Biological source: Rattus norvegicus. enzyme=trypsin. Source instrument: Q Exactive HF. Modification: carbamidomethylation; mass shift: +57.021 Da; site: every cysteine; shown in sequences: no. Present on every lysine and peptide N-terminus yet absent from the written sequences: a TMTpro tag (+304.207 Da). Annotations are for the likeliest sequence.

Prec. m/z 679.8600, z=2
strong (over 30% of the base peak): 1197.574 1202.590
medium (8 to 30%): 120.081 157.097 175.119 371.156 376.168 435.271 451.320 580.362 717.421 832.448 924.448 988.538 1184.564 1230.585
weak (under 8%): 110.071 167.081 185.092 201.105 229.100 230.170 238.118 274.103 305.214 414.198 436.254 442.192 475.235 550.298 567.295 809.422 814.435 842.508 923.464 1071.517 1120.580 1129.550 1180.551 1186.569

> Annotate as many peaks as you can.
175.119 = y1; 435.271 = y3; 550.298 = y4; 923.464 = y7; 436.254 = b1; 567.295 = b2; 809.422 = b4; 924.448 = b5; 1071.517 = b6; 120.081 = imm(F); 305.214 = tag ion

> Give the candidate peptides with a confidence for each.
MMLEDFIR
Confidence in the match: very high

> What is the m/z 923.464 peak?
Ion y7 is the peak at m/z 923.464: the last 7 residues (MLEDFIR), charge 1+.

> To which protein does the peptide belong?
IQ motif and SEC7 domain-containing protein 3 (Iqsec3, Q76M68), residues 806 to 813.